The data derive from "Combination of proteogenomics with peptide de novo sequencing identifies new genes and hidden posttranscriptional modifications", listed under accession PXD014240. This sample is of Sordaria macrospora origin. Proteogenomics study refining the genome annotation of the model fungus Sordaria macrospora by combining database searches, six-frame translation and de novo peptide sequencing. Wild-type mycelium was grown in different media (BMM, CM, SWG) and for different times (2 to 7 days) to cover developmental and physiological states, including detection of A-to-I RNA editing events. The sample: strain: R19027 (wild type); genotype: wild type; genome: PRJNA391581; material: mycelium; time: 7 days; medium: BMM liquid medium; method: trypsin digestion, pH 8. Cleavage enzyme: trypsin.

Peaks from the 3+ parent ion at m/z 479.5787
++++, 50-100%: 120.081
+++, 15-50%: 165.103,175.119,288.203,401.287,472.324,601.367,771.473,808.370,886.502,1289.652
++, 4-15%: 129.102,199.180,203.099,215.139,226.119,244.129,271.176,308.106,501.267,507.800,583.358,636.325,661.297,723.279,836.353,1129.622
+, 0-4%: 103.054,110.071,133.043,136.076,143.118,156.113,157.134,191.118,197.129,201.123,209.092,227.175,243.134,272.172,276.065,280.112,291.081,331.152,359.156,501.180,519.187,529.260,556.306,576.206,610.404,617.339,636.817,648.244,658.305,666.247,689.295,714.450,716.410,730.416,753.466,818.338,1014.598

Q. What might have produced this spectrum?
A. FC[Carbamidomethyl]DKN[Deamidated]GLEAIIR, very strong

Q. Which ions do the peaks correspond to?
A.
120.08	imm F
133.04	imm C(cam)
175.12	y1
199.18	II-CO internal
215.14	LE-CO internal
227.18	II internal
243.13	LE internal
244.13	DK internal
271.18	y2-NH3
276.07	C[Carbamidomethyl]D internal
280.11	a2
288.20	y2
308.11	b2
359.16	DKN[Deamidated] internal
401.29	y3
472.32	y4
507.80	y9 2+
519.19	C[Carbamidomethyl]DKN[Deamidated] internal
556.31	y10-H2O 2+
583.36	y5-H2O
601.37	y5
636.33	y11-H2O 2+
636.82	y11-NH3 2+
648.24	b5-H2O
714.45	y6
723.28	b6
753.47	y7-H2O
771.47	y7
808.37	a7
836.35	b7
886.50	y8
1014.60	y9
1129.62	y10
1289.65	y11

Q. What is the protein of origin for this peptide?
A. Serine/threonine-protein phosphatase (SMACR_04499, A0A8S9A1T8), residues 395 to 406.